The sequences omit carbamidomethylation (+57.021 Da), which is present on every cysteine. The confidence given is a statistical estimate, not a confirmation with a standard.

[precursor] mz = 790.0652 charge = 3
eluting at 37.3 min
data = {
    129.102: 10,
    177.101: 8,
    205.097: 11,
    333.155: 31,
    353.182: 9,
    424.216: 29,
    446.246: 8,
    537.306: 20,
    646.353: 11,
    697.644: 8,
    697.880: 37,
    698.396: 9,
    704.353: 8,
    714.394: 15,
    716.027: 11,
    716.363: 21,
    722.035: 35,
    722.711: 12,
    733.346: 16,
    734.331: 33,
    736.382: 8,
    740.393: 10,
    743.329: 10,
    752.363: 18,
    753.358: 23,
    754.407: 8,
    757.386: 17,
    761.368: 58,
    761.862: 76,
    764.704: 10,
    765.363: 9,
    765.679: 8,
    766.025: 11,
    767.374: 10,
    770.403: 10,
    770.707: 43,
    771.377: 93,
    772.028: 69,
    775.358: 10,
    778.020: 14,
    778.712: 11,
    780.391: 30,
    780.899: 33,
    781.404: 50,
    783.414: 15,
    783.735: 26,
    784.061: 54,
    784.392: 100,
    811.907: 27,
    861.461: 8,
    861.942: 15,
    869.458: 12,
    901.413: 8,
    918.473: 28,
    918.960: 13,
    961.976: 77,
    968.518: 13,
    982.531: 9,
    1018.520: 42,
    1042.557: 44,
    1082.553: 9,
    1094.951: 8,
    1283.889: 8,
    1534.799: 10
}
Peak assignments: 129.102 y1-H2O, 177.101 a2, 205.097 b2, 333.155 b3, 446.246 b4, 646.353 y10++, 722.035 y18+++, 752.363 y12-H2O++, 761.368 y12++, 784.061 parent-H2O+++, 784.392 parent-NH3+++, 811.907 y13++, 918.473 y15++, 961.976 y16++, 1018.520 y17++, 1082.553 y18++
Peptide candidates: {"GFQISNVTDDCKPKLFHFSK": "90%"}
Molecular formula: C107H162N28O31S
Error: +2.4 ppm
Share of listed intensity explained: 35%
Backbone bonds with an ion: 7 of 19
Measured neutral mass: 2367.174 Da

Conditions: Experimental condition: run type: standard. Ions fragmented via HCD. Material: synthetic peptides.